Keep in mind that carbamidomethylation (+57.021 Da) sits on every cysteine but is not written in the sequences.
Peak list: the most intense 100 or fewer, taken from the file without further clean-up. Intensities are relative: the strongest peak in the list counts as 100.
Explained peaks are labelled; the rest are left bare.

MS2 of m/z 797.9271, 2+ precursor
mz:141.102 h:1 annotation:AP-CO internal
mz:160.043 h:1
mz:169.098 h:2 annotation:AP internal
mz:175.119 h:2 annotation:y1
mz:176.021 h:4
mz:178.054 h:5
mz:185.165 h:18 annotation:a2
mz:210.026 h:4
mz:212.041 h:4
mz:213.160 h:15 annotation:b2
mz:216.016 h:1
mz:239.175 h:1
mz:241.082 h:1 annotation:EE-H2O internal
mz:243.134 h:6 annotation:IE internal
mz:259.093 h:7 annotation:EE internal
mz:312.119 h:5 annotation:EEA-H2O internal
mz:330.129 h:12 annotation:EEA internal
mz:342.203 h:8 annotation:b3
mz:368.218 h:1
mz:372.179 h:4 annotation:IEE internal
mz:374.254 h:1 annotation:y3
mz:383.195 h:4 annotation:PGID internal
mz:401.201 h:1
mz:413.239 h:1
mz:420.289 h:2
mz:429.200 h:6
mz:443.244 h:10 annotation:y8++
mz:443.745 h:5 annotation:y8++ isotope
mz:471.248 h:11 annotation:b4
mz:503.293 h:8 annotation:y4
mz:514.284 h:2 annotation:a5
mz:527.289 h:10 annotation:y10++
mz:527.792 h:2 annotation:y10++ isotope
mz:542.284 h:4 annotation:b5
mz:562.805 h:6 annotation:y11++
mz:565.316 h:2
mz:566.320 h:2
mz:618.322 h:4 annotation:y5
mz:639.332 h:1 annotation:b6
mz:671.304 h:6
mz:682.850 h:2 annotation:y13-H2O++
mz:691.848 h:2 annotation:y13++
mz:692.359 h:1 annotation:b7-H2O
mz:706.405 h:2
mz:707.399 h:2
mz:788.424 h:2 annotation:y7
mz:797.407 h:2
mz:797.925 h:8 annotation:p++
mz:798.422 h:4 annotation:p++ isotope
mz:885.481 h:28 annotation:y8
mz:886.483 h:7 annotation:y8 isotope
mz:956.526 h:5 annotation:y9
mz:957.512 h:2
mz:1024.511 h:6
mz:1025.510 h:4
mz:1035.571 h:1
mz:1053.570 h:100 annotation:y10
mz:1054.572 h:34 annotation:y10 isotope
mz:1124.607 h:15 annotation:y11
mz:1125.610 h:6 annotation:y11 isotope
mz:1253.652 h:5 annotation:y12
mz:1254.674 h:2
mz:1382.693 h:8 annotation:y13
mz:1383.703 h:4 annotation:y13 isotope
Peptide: VIEEAPAPGIDEKAR
P(correct): 99%
Calculated monoisotopic mass: 1593.8362 Da; Bond coverage: 11 of 14; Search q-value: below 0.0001; Protein: Biotin carboxylase (accC, P37798); Residues: 239-253; Neutral mass: 1593.840 Da; Order not shown by the fragments: V1-I2, G9-I10, K13-A14

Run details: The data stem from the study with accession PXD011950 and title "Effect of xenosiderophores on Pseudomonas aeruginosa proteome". organism=Pseudomonas aeruginosa PAO1. The sample: strain: PAO1; material: cell lysate; medium: iron-starvation medium. Protease: trypsin. MS instrument: Q Exactive.